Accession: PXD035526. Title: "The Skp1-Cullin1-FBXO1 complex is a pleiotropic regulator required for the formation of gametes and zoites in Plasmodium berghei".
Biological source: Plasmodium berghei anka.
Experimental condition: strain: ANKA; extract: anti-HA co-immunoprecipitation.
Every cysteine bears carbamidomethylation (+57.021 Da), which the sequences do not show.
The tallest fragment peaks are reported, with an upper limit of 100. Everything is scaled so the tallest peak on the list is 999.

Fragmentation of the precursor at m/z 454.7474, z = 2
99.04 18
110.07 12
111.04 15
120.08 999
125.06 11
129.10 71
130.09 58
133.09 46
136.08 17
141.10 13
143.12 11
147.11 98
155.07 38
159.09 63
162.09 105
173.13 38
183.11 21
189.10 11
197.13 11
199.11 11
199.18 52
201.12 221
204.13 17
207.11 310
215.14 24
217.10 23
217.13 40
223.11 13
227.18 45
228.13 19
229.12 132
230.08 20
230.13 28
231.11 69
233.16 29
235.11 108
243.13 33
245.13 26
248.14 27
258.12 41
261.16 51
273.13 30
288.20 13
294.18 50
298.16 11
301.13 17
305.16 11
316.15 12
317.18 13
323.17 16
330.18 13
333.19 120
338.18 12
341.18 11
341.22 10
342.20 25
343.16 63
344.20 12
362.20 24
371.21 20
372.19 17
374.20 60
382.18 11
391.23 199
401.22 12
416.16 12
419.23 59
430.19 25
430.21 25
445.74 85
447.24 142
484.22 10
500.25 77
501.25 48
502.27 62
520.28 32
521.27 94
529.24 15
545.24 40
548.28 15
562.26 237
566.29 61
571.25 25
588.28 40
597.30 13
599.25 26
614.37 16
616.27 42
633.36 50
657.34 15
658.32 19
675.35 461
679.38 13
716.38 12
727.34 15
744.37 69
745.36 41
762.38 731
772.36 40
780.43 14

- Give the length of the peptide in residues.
  A total of 7 residues.

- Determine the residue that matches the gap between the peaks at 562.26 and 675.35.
  A difference of 113.09 is observed; it matches leucine or isoleucine (L/I), residue mass 113.08.

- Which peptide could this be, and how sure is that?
  FLWN[Deamidated]ISK (prob. 0.95)

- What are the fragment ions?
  {"120.08": "immonium F", "762.38": "b6+", "675.35": "b5+", "562.26": "b4+", "201.12": "int(IS)", "447.24": "b3+", "229.12": "int(N[Deamidated]I)", "147.11": "y1+", "445.74": "prec-H2O++", "129.10": "y1-H2O+", "744.37": "b6-H2O+", "159.09": "immonium W", "130.09": "y1-NH3+", "261.16": "b2+", "745.36": "b6-NH3+", "545.24": "b4-NH3+", "173.13": "int(IS-CO)", "233.16": "a2+", "183.11": "int(IS-H2O)", "658.32": "b5-NH3+", "657.34": "b5-H2O+", "316.15": "int(N[Deamidated]IS)"}

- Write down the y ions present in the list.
  y1.